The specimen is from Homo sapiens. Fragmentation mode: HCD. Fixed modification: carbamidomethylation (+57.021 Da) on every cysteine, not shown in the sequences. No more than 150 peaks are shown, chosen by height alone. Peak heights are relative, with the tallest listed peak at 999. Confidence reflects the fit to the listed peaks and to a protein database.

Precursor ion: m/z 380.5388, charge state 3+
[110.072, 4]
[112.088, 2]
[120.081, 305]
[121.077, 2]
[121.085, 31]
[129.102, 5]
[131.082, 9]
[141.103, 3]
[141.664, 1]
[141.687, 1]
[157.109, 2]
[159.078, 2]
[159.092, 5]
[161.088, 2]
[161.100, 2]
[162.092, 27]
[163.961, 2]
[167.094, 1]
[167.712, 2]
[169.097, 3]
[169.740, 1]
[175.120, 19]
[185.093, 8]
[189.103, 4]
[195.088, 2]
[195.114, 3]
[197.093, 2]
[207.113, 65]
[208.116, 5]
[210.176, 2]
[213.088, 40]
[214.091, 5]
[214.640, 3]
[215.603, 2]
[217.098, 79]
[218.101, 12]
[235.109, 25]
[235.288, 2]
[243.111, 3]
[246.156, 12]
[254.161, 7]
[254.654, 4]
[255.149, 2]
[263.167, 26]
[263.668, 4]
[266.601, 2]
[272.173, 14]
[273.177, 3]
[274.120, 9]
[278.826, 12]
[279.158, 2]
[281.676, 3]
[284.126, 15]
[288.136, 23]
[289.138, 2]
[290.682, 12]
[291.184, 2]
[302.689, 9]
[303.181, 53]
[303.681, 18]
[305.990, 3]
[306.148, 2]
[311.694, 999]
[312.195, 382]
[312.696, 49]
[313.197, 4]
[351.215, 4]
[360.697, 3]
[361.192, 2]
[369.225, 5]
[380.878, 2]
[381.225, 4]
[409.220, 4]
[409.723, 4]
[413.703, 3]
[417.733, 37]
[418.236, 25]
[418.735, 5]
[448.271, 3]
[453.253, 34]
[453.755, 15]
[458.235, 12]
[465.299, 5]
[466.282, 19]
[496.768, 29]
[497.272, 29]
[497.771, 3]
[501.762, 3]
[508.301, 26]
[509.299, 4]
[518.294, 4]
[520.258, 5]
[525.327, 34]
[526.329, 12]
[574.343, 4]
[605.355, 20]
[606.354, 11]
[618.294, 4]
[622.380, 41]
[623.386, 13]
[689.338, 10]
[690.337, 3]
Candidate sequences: {"FSAPDPPRPR": "99%"}
Modifications: none; Molecular formula: C51H78N16O14; Calculated mass: 1138.5883 Da; Precursor error: +5.5 ppm; Explained intensity: 93%; Bonds covered: 8 of 9; Precursor neutral mass: 1138.595 Da
Peak identities: y5 2+ 311.694; y5 2+ isotope 312.195; imm F 120.081; b2-H2O 217.098; a2 207.113; y5-NH3 2+ 303.181; y5 2+ 2nd isotope 312.696; y5 622.380; int(PD) 213.088; y7 2+ 417.733; y4 525.327; y8 2+ 453.253; imm F isotope 121.085; y9 2+ isotope 497.272; y9 2+ 496.768; y4 2+ 263.167; y4-NH3 508.301; b2 235.109; y7 2+ isotope 418.236; b3-H2O 288.136; y5-NH3 605.355; y1 175.120; y5-NH3 2+ isotope 303.681; y8 2+ isotope 453.755; int(APD) 284.126; y2 272.173; y5 isotope 623.386; y4 isotope 526.329; b2-H2O isotope 218.101; y7 3+ 278.826; y5-NH3 isotope 606.354; int(SA-CO) 131.082; int(PD-CO) 185.093; y2-H2O 254.161; int(PD) isotope 214.091; y7 2+ 2nd isotope 418.735; a2 isotope 208.116; y4 2+ isotope 263.668; y4-NH3 2+ 254.654; y7-NH3 2+ 409.220; y7-NH3 2+ isotope 409.723; y4-NH3 isotope 509.299; y5 2+ 3rd isotope 313.197; int(PPR) 351.215; y9 2+ 2nd isotope 497.771; int(PP) 195.114; int(PPRP) 448.271; int(AP-CO) 141.103; y6-NH3 2+ 360.697; int(AP) 169.097; y3 2+ 214.640; y2 isotope 273.177; b3 306.148; b3-H2O isotope 289.138; int(SA) 159.078; y2-NH3 255.149; y7 3+ isotope 279.158; y1-H2O 157.109; imm R-NH3 112.088